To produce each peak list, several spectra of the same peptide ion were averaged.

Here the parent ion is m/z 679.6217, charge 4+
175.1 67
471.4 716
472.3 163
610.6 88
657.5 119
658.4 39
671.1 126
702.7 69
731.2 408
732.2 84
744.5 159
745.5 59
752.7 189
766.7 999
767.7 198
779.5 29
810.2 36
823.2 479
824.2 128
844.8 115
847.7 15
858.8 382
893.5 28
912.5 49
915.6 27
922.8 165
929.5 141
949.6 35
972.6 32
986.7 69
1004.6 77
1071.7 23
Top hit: LRSPAARPGLEALAGALAAGQSADPGAAR (confidence 0.99)
Modifications: none
Elemental formula: C115H195N39O37
Calculated mass: 2714.4576 Da
Explained peaks: {"y1 +R": 175.1, "y5": 471.4, "y7 +AD": 657.5, "y8 +S": 744.5, "y10 +GQ": 929.5, "y12 +AA": 1071.7, "b7": 752.7, "b12++": 610.6, "b14++ +LA": 702.7, "b15++ +G": 731.2, "b16++ +A": 766.7, "b17++ +L": 823.2, "b18++ +A": 858.8, "b20++ +AG": 922.8, "b21++ +Q": 986.7, "y10-NH3": 912.5, "y5 13C": 472.3, "y7 13C": 658.4, "y8 13C": 745.5}

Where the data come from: Organism: Zea mays. The experiment used HCD for fragmentation. The fragment scans are low resolution (about ±0.5 m/z).